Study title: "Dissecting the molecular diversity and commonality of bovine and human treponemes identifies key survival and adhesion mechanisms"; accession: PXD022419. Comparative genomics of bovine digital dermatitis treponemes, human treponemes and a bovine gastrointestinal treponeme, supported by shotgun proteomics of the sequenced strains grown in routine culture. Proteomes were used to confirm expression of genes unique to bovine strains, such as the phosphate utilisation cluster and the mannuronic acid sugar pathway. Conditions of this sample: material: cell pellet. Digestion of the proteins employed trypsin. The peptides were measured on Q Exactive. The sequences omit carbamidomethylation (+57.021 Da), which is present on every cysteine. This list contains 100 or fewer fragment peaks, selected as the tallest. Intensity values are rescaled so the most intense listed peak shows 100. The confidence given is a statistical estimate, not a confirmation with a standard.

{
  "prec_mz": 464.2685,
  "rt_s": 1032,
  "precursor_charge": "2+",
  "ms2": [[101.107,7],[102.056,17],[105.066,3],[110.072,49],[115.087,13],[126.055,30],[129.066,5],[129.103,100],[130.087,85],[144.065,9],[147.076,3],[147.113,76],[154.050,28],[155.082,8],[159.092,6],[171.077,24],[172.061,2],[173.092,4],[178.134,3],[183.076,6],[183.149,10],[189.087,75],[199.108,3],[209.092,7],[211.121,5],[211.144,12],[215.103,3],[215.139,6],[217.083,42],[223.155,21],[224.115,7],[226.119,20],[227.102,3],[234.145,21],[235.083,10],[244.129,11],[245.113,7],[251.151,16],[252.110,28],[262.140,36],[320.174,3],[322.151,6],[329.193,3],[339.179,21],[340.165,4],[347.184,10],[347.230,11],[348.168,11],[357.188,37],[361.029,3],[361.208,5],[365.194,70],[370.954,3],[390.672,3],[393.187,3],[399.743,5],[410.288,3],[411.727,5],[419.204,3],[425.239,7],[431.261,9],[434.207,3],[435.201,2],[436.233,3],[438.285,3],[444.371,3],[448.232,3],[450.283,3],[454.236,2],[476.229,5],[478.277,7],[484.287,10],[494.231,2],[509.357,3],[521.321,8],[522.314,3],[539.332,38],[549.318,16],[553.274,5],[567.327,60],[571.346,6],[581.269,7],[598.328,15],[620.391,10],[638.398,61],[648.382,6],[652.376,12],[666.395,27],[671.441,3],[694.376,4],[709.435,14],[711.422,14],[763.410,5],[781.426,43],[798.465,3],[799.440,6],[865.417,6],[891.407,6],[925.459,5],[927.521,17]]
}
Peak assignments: 101.107 is imm(K) | 102.056 is a1+ | 129.103 is y1-H2O+ | 130.087 is y1-NH3+ | 147.113 is y1+ | 173.092 is a2+ | 183.076 is b2-H2O+ | 244.129 is y2-H2O+ | 245.113 is y2-NH3+ | 262.140 is y2+ | 329.193 is a3+ | 339.179 is b3-H2O+ | 340.165 is b3-NH3+ | 357.188 is b3+ | 361.208 is y3+ | 399.743 is y7++ | 425.239 is int. PLVD | 436.233 is b4-H2O+ | 438.285 is int. ARPL | 539.332 is a5+ | 549.318 is b5-H2O+ | 567.327 is b5+ | 571.346 is y5+ | 638.398 is a6+ | 648.382 is b6-H2O+ | 666.395 is b6+ | 709.435 is y6-H2O+ | 763.410 is b7-H2O+ | 781.426 is b7+
Proposed sequence: EARPLVDK
Assignment confidence: confident
PTMs: none; Molecular formula: C40H70N12O13; Calculated mass: 926.5185 Da; Mass error: +4.2 ppm; From protein: Peptidase M20 dimerisation domain-containing protein (HMPREF9195_00458, A0AA87TFN8)
Another precursor seems to contribute: SELNHISK, charge 2, m/z 464.25; its peaks: 217.083 is b2+ | 234.145 is y2+ | 347.230 is y3+ | 484.287 is y4+ | 581.269 is b5+ | 598.328 is y5+